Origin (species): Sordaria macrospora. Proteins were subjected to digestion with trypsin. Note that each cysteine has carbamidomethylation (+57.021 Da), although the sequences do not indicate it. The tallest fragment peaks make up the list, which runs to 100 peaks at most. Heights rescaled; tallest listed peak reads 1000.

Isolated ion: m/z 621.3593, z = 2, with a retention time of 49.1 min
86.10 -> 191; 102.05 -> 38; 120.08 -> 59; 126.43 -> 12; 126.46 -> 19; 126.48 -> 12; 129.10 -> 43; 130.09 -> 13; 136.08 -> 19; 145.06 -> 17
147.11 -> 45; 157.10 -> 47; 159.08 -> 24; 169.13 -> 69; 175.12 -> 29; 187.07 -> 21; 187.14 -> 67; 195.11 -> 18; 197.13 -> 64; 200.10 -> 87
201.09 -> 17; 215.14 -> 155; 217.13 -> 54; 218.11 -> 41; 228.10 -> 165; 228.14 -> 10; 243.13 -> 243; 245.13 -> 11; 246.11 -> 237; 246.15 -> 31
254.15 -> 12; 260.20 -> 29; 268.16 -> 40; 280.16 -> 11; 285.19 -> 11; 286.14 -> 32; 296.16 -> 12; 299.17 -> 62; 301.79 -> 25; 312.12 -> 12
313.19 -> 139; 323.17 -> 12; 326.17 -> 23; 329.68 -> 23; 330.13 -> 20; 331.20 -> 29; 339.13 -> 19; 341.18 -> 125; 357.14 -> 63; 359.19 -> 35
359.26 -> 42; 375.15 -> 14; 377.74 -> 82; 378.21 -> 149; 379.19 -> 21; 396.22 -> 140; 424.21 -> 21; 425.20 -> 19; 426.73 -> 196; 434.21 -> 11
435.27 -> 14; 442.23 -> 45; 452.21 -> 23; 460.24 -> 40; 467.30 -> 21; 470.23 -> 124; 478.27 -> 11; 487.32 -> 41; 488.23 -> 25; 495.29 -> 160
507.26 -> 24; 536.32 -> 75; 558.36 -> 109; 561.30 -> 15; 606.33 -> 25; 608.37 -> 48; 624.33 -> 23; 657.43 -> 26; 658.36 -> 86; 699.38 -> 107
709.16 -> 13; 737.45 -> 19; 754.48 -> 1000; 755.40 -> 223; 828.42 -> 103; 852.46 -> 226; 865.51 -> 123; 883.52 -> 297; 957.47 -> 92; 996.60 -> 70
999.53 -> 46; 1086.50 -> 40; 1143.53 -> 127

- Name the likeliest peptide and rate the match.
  {"SGTLEPVAQVLK": 0.99}

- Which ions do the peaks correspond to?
  147.11 -> y1, 260.20 -> y2, 359.26 -> y3, 487.32 -> y4, 558.36 -> y5, 657.43 -> y6, 754.48 -> y7, 377.74 -> y7^2, 883.52 -> y8, 996.60 -> y9, 145.06 -> b2, 246.11 -> b3, 359.19 -> b4, 488.23 -> b5, 129.10 -> y1-H2O, 130.09 -> y1-NH3, 737.45 -> y7-NH3, 865.51 -> y8-H2O, 228.10 -> b3-H2O, 341.18 -> b4-H2O, 470.23 -> b5-H2O, 218.11 -> a3, 331.20 -> a4, 460.24 -> a5, 159.08 -> internal GT, 169.13 -> internal PV-CO, 187.14 -> internal TL-CO, 197.13 -> internal PV, 200.10 -> internal AQ, 215.14 -> internal TL, 228.14 -> internal QV, 243.13 -> internal LE, 268.16 -> internal PVA, 299.17 -> internal VAQ, 326.17 -> internal EPV, 396.22 -> internal PVAQ, 495.29 -> internal PVAQV, 608.37 -> internal PVAQVL, 86.10 -> Imm-L/I, 102.05 -> Imm-E

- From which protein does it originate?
  non-chaperonin molecular chaperone ATPase (SMACR_04972, A0A8S8ZGD3), residues 400 to 411.

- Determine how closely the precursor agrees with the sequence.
  Computed m/z 621.3586, giving +1.1 ppm error.

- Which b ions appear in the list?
  b2, b3, b4 and b5.